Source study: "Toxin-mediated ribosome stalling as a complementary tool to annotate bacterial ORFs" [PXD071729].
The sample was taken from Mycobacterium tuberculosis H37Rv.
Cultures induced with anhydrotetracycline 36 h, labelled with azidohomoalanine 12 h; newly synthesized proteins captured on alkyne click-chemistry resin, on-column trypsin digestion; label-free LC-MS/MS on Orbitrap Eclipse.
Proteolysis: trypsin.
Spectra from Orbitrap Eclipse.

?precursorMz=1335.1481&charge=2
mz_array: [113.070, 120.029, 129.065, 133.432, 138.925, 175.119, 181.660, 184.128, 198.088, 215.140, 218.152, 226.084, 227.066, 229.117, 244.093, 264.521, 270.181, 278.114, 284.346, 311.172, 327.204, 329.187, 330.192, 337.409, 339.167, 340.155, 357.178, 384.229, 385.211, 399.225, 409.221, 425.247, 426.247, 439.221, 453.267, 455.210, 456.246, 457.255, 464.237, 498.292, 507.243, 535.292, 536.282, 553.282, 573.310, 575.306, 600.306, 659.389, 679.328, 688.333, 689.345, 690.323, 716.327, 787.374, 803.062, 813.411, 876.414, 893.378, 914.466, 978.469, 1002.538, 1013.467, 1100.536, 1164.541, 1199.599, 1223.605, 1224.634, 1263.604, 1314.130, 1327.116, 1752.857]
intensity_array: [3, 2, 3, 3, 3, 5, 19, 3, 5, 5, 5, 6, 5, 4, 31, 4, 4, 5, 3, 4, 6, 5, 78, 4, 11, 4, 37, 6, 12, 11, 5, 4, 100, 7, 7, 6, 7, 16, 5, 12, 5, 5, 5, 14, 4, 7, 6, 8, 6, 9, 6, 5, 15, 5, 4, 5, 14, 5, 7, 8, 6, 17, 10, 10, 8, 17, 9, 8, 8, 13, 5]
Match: QDLVNYAGVSGDLNPIHWDDEIAK
Posterior probability: 90%
Mods: none
Calculated mass: 2668.2769 Da
Precursor error: +1.8 ppm
Source protein: (3R)-hydroxyacyl-ACP dehydratase subunit HadB (hadB, I6WYY7)
Location: 25-48
Fragment annotation:
218.152  y2
575.306  y5
690.323  y6
876.414  y7
1013.467  y8
1223.605  y10
244.093  b2
357.178  b3
456.246  b4
226.084  b2-H2O
227.066  b2-NH3
339.167  b3-H2O
340.155  b3-NH3
439.221  b4-NH3
716.327  b6-NH3
329.187  a3
327.204  internal LVN